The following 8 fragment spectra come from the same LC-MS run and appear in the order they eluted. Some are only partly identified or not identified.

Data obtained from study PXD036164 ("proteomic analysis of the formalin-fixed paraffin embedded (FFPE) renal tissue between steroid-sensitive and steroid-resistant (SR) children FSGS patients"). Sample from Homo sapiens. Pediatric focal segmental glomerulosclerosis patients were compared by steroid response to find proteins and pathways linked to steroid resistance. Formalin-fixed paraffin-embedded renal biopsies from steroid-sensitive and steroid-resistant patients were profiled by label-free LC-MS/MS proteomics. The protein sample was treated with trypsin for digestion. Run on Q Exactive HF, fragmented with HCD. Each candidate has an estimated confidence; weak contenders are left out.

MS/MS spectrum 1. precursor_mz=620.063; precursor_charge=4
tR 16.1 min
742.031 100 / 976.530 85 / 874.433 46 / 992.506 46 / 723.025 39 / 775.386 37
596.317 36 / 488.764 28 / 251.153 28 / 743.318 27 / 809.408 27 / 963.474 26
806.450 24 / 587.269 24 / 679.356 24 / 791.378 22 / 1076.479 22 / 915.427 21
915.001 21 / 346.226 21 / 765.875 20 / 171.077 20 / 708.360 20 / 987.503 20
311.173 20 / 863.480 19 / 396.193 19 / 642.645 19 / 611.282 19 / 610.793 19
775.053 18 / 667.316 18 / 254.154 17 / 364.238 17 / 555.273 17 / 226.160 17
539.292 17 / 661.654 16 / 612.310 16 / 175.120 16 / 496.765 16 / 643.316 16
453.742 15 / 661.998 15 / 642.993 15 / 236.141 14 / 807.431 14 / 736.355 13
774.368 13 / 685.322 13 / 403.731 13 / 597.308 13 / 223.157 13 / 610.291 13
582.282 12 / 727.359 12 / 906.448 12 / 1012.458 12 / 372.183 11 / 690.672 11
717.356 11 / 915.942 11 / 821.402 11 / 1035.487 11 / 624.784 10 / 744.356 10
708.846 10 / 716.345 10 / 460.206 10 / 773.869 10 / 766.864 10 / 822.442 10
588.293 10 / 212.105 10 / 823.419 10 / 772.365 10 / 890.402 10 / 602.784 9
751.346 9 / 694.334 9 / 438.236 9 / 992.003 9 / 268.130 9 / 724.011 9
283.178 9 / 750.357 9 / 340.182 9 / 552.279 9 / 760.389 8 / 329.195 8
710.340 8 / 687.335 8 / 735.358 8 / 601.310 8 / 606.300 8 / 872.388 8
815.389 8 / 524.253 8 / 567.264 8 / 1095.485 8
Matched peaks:
y(1) 175.120
b(3)-H2O 236.141
b(3) 254.154
int(GPP[Oxidation]) 268.130
a(4) 283.178
b(4) 311.173
y(3) 329.195
y(8)^2 403.731
int(PVGPS) 438.236
y(10)^2 488.764
y(5) 539.292
b(7) 552.279
y(6) 596.317
y(19)^3 610.291
b(14)^2 610.793
y(20)^3 642.645
y(21)^3 661.654
y(22)^3 690.672
y(15)^2 708.360
y(23)^3 723.025
y(24)^3 742.031
b(9)-H2O 744.356
b(17)^2 751.346
y(16)^2 765.875
y(25)^3 775.053
y(25)^3 M+1 775.386
y(8) 806.450
y(17)-NH3^2 821.402
y(9) 863.480
y(19)-NH3^2 906.448
y(20)^2 963.474
y(10) 976.530
y(21)^2 992.003
y(22)^2 1035.487
Interpretation: GPVGPSGPP[Oxidation]GKDGTSGHP[Oxidation]GPIGPP[Oxidation]GPR (prob. 0.65); alternatively other (prob. 0.35)
Precursor neutral mass: 2476.223 Da

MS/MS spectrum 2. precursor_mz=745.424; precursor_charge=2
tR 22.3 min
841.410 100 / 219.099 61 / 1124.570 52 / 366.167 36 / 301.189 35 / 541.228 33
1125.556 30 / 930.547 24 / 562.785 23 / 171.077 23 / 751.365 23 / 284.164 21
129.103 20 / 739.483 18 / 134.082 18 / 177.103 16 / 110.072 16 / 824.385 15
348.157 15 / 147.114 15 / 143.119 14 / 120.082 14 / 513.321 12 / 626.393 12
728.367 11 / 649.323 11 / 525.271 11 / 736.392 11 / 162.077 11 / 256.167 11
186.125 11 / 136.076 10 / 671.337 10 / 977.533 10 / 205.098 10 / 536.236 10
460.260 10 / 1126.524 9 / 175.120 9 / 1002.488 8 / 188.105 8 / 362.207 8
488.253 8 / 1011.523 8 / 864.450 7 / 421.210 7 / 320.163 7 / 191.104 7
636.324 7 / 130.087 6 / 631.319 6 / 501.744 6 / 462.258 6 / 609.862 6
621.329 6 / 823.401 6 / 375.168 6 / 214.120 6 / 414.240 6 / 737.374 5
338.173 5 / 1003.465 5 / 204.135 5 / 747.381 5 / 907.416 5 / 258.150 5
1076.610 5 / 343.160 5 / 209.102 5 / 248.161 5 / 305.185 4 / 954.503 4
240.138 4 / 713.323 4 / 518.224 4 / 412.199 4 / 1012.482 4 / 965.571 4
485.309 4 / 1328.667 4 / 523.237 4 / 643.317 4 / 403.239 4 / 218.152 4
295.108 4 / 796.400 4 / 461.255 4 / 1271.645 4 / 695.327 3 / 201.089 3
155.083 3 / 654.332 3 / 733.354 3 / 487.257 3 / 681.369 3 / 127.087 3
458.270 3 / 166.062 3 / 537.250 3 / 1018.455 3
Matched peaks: none
Interpretation: no peptide assigned
Precursor neutral mass: 1488.833 Da

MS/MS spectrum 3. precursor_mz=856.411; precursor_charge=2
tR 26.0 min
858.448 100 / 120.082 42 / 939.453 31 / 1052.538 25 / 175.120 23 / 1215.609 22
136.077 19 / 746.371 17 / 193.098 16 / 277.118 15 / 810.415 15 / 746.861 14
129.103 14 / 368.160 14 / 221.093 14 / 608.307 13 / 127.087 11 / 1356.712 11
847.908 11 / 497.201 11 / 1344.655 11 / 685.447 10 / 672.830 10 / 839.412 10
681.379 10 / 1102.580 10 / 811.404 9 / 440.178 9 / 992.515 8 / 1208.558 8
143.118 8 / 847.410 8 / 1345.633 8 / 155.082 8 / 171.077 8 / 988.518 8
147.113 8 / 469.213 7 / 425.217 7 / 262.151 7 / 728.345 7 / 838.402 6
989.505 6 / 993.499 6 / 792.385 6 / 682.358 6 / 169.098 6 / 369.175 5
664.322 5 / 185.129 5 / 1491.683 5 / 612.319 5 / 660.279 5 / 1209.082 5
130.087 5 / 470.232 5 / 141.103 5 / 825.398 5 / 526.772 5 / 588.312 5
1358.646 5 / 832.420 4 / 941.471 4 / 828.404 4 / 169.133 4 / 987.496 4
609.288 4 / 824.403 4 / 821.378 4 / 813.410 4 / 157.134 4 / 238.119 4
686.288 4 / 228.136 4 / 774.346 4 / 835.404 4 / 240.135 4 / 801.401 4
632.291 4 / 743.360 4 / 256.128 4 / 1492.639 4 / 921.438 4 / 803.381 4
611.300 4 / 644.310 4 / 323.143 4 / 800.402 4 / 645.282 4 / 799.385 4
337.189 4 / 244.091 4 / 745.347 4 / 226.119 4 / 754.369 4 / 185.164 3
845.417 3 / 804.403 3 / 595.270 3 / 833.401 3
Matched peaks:
F immonium 120.082
Y immonium 136.077
y(1) 175.120
a(2) 193.098
b(2) 221.093
y(2) 262.151
int(FE) 277.118
b(3) 368.160
y(3) 425.217
a(4) 469.213
y(7)^2 470.232
b(4) 497.201
y(8)^2 526.772
y(9)^2 608.307
b(10)^2 644.310
b(5) 660.279
y(10)-NH3^2 664.322
y(10)^2 672.830
y(5) 681.379
y(11)^2 746.371
y(6)-H2O 792.385
y(6) 810.415
precursor-H2O^2 847.410
precursor-H2O^2 M+1 847.908
y(7)-H2O 921.438
y(7) 939.453
y(8) 1052.538
y(9) 1215.609
y(10) 1344.655
y(11) 1491.683
Interpretation: GYFEYIEENK[Methyl]YSR (prob. 0.85); alternatively other (prob. 0.15)
Cleavages seen: 10 of 12; Precursor neutral mass: 1710.807 Da; Order taken from the database: G1-Y2, N9-K10

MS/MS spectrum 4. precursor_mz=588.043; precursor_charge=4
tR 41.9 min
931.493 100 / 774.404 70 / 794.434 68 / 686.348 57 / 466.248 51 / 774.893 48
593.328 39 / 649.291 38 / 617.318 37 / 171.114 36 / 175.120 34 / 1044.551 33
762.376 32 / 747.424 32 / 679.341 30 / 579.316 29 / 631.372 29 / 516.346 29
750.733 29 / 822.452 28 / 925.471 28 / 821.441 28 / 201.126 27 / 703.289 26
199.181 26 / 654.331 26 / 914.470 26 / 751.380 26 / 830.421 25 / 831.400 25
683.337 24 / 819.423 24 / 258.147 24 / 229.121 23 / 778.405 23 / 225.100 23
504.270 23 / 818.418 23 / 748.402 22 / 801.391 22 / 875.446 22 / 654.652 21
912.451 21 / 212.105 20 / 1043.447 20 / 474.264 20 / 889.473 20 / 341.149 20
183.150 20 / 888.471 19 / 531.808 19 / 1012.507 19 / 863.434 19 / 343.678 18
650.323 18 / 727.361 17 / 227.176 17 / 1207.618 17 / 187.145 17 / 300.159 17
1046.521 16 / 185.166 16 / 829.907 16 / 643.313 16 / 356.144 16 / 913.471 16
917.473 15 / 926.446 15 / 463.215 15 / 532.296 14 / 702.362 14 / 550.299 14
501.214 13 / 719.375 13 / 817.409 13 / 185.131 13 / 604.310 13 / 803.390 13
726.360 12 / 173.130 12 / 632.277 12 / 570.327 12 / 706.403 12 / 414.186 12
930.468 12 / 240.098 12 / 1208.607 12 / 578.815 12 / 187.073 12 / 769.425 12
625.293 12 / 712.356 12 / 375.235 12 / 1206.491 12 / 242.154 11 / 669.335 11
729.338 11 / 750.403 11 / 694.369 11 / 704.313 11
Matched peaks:
b(2) 171.114
y(2)-H2O 258.147
int(EPN) 341.149
y(7)^2 466.248
int(SHFE) 501.214
y(9)^2 604.310
y(5) 631.372
y(15)^3 654.331
y(16)^3 683.337
y(12)^2 774.404
y(6) 794.434
y(13)-H2O^2 829.907
y(14)^2 912.451
y(7)-H2O 913.471
y(7)-NH3 914.470
y(7) 931.493
y(9) 1207.618
Interpretation: VAMSHFEPNEYIHYD[Methyl]LLEK (prob. 0.40); alternatively VAMSHFEPNEYIHYDLLE[Methyl]K (prob. 0.25); alternatively VAMSHFEPNEYIHYDLLEK[Methyl] (prob. 0.05); alternatively other (prob. 0.30)
Localization is not certain.
Precursor neutral mass: 2348.143 Da

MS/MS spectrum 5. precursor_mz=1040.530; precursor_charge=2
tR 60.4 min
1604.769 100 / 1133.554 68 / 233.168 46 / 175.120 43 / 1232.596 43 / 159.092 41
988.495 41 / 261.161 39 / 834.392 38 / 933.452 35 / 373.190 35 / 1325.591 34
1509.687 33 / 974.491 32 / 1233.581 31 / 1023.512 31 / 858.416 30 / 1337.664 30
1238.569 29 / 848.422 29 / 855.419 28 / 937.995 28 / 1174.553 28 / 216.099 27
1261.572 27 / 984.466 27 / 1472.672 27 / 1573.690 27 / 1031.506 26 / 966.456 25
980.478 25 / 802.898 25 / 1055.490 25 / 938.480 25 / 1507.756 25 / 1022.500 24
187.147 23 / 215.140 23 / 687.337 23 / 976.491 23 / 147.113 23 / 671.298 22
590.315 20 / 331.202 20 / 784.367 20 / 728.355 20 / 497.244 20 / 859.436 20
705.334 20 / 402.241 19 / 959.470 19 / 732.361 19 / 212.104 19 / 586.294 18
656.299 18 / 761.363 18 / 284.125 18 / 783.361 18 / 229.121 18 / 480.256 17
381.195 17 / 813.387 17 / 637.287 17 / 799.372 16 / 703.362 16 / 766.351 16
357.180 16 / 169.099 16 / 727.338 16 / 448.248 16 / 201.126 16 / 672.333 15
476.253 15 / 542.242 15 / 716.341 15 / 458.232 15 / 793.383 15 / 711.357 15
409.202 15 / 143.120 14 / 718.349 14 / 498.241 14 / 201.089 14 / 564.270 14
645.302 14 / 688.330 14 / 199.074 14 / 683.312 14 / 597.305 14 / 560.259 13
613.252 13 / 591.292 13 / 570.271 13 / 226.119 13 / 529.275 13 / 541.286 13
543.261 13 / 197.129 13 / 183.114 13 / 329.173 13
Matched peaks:
y(1) 147.113
a(2) 233.168
b(2) 261.161
int(QPF) 373.190
b(4)-H2O 458.232
b(4) 476.253
y(12)-NH3^2 672.333
y(6) 687.337
y(14)^2 802.898
y(7) 834.392
b(7) 848.422
y(15)-NH3^2 858.416
y(8) 933.452
precursor-H2O^2 1031.506
y(10) 1133.554
y(11) 1232.596
y(13) 1507.756
y(14) 1604.769
Interpretation: FLSQPFQVAEVFTGH[Carbamidomethyl]MGK (prob. 0.50); alternatively FLSQPFQVAEVFTGHM[Carbamidomethyl]GK (prob. 0.20); alternatively other (prob. 0.30)
Localization is not certain.
Precursor neutral mass: 2079.045 Da

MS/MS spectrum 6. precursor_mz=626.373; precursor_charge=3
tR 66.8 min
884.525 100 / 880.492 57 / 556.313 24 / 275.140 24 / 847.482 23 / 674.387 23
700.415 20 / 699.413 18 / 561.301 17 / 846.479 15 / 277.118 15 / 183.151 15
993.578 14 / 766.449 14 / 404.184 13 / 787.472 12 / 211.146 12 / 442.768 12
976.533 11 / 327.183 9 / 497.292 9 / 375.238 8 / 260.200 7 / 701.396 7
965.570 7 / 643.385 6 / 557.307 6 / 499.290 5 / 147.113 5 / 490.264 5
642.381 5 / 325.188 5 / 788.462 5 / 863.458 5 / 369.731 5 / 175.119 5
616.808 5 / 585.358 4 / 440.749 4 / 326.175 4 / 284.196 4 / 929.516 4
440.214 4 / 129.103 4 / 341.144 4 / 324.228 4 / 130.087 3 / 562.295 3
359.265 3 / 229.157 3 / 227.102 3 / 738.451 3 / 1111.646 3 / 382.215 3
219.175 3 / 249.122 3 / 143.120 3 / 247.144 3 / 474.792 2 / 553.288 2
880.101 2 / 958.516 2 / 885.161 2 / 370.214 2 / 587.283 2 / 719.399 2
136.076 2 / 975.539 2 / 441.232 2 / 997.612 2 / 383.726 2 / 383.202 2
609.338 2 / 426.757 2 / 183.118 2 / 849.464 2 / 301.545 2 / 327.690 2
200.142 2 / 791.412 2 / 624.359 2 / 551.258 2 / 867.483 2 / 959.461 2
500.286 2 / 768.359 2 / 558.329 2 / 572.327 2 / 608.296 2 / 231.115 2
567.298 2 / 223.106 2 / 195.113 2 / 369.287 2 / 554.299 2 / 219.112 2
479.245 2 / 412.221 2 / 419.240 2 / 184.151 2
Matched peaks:
y(1) 175.119
int(PL-CO) 183.151
int(PL) 211.146
int(IPL) 324.228
int(PLN) 325.188
b(7)^2 327.183
y(3) 375.238
b(8)^2 383.726
b(9)^2 440.749
y(8)^2 442.768
y(4) 490.264
b(10)^2 497.292
b(5) 499.290
b(6) 556.313
y(5) 561.301
y(6) 674.387
a(8) 738.451
b(8) 766.449
y(7) 787.472
b(9)-NH3 863.458
b(9) 880.492
y(8) 884.525
b(10) 993.578
y(9) 997.612
y(10) 1111.646
Interpretation: K[Methyl]EGGLGPLNIPLLADVTR (prob. 0.60); alternatively KE[Methyl]GGLGPLNIPLLADVTR (prob. 0.30)
Localization is not certain.
Precursor neutral mass: 1876.097 Da

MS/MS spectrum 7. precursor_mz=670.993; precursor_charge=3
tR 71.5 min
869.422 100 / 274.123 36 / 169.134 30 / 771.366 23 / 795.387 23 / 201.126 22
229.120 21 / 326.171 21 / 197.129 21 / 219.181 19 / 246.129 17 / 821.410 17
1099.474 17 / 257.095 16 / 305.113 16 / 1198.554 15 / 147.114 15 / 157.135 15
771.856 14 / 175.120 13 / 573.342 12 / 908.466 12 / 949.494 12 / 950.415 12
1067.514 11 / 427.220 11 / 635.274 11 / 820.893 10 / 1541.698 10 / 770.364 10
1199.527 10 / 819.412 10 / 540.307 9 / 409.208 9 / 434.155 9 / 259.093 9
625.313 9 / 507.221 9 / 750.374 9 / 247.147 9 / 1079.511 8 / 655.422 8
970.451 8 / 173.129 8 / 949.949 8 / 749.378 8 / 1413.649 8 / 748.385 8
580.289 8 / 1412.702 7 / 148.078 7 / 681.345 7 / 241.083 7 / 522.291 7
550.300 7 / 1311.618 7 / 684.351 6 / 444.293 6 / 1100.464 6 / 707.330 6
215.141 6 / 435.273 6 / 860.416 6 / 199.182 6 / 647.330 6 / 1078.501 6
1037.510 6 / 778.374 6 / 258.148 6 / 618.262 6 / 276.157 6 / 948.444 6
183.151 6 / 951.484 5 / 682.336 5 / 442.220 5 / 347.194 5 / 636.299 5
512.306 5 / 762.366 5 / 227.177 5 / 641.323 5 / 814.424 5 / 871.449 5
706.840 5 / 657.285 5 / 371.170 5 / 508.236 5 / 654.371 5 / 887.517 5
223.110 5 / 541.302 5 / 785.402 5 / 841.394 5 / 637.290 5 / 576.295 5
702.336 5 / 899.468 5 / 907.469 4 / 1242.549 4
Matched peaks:
y(1) 147.114
a(2) 246.129
y(2)-H2O 258.148
b(2) 274.123
y(2) 276.157
int(PVE) 326.171
y(3) 347.194
b(3) 371.170
int(PVET) 427.220
y(4) 507.221
int(PVETL) 540.307
y(5)-NH3 618.262
y(5) 635.274
b(6)-H2O 682.336
y(12)^2 706.840
y(13)-H2O^2 762.366
y(13)^2 771.366
y(7) 819.412
y(14)^2 820.893
y(15)-H2O^2 860.416
y(15)^2 869.422
y(8) 948.444
y(9) 1099.474
y(10) 1198.554
y(11) 1311.618
y(13) 1541.698
Interpretation: IC[Carbamidomethyl]PVETLVEEAIQC[Carbamidomethyl]AEK with a sodium ion in place of a proton (+21.982 Da); the site is not settled (prob. 0.90)
Precursor neutral mass: 2009.957 Da

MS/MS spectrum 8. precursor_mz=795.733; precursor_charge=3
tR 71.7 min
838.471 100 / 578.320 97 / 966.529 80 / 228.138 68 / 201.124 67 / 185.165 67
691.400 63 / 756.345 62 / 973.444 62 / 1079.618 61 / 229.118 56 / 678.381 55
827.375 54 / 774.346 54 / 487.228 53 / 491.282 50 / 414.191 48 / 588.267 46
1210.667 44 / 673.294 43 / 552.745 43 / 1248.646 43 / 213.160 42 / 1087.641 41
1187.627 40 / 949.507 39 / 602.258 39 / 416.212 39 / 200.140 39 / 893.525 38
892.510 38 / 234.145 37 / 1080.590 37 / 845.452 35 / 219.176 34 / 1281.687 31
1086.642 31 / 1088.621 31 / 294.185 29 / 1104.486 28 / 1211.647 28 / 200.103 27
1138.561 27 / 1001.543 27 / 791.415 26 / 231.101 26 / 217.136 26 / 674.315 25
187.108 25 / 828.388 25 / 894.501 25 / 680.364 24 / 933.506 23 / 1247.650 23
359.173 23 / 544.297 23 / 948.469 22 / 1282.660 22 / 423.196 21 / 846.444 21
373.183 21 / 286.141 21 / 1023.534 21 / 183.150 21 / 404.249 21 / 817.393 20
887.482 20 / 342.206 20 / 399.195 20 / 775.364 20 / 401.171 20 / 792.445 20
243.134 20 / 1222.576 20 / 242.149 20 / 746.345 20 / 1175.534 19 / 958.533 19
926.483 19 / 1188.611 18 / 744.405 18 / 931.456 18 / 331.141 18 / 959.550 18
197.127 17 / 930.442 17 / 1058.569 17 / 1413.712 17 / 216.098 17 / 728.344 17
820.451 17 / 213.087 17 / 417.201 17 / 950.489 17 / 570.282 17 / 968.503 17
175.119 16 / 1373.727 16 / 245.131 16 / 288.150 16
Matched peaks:
a(2) 200.140
b(2) 228.138
y(2) 234.145
b(3) 359.173
y(4) 404.249
b(4) 487.228
y(5) 491.282
y(6) 578.320
b(5) 602.258
b(6) 673.294
y(7) 691.400
b(7)-H2O 756.345
b(7) 774.346
y(8)-H2O 820.451
b(8)-H2O 827.375
y(8) 838.471
y(9)-NH3 949.507
y(9) 966.529
b(9) 973.444
y(10) 1079.618
b(10) 1104.486
b(11) 1175.534
y(11) 1210.667
y(12) 1281.687
Interpretation: [Carbamidomethyl]-VAMQDATAQMAMLQFISSGLSK (prob. 0.65); alternatively other (prob. 0.35)
Precursor neutral mass: 2384.177 Da